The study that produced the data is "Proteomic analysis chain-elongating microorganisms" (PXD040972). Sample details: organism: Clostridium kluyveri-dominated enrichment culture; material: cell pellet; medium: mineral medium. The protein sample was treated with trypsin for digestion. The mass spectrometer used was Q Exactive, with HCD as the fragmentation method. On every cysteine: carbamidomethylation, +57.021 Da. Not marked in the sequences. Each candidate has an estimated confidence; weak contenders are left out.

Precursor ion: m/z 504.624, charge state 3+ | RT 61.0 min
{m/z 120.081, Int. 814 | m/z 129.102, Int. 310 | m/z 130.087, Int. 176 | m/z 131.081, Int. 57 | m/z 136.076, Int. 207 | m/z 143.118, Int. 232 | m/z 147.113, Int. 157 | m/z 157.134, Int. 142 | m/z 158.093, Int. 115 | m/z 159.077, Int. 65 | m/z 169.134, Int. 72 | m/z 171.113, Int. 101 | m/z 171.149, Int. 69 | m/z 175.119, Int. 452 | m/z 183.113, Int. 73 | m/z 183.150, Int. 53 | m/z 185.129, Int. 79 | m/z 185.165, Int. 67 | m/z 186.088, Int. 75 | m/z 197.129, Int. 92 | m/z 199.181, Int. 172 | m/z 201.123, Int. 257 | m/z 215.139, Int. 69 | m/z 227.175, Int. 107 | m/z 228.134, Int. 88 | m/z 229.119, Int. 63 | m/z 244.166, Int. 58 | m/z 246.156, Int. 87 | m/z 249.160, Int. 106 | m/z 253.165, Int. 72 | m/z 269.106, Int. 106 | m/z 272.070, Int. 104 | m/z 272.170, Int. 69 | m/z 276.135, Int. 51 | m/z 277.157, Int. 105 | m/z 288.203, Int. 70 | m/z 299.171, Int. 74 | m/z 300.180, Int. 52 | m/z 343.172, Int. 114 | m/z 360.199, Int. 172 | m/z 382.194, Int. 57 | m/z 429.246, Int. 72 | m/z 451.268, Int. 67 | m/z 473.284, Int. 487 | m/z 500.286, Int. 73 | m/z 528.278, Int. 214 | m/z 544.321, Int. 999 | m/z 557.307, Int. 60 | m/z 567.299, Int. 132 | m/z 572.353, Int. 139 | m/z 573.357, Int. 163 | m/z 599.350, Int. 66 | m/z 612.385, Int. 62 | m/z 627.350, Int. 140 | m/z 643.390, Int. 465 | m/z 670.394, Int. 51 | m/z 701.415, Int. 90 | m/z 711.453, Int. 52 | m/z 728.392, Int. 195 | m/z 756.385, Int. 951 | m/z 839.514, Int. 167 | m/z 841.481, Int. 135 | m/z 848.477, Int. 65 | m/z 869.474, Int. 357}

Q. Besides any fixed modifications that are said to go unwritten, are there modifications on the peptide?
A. Nope.

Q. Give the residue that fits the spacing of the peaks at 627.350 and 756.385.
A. Difference 129.035, in line with glutamate (E) (residue mass 129.043).

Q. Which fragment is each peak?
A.
- 175.12: y1
- 246.16: y2
- 360.20: y3
- 473.28: y4
- 544.32: y5
- 643.39: y6
- 528.28: b4
- 627.35: b5
- 756.39: b6
- 869.47: b7
- 158.09: y1-NH3
- 343.17: y3-NH3
- 253.17: b2-NH3
- 500.29: a4
- 599.35: a5
- 728.39: a6
- 841.48: a7
- 143.12: int VA-CO
- 157.13: int AI-CO
- 171.11: int VA
- 185.13: int AI
- 186.09: int NA
- 201.12: int EV-CO
- 228.13: int IN
- 229.12: int EV
- 299.17: int AIN

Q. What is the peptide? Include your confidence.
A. LREEVEIVAINAR
Chance of being right: 99%

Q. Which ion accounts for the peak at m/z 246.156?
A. At m/z 246.156 the ion is y2, which denotes the last 2 residues (AR), charge 1+.